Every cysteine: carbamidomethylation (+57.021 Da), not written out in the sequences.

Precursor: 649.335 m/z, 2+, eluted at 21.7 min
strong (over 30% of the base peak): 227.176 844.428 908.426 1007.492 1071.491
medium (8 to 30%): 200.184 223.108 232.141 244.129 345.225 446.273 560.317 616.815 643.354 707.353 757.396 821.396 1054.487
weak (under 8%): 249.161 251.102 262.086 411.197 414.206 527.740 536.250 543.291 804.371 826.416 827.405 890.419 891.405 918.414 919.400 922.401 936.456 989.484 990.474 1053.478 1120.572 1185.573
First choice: LIYSNM(ox)NTLGR
Match confidence: 99%
Alternative assignments: none in contention
Modifications: oxidation on M6
Elemental formula: C55H92N16O18S
Calculated monoisotopic mass: 1296.6496 Da
Explained intensity: 83%
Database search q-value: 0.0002
Protein's organism: Galleria mellonella
Observed mass: 1296.655 Da
Stretches of unproven order: G10-R11
Peaks accounted for:
* 232.141 = y(2) +GR
* 345.225 = y(3) +L
* 446.273 = y(4) +T
* 560.317 = y(5) +N
* 707.353 = y(6) +M(ox)
* 821.396 = y(7) +N
* 411.197 = y(7)²⁺
* 908.426 = y(8) +S
* 1071.491 = y(9) +Y
* 536.250 = y(9)²⁺
* 227.176 = b(2) +LI
* 543.291 = y(5)-NH3
* 643.354 = y(6)-CH4SO
* 757.396 = y(7)-CH4SO
* 804.371 = y(7)-NH3
* 844.428 = y(8)-CH4SO
* 890.419 = y(8)-H2O
* 891.405 = y(8)-NH3
* 1007.492 = y(9)-CH4SO
* 1053.478 = y(9)-H2O
* 527.740 = y(9)-NH3²⁺
* 1120.572 = y(10)-CH4SO
* 223.108 = YS-CO internal
* 251.102 = YS internal
* 262.086 = NM(ox) internal

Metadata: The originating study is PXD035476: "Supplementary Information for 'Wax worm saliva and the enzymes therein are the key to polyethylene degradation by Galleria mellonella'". Organism of origin: Galleria mellonella. Experimental condition: material: saliva; time: larva; medium: beeswax. Proteins were subjected to digestion with trypsin. Recorded on Q Exactive HF.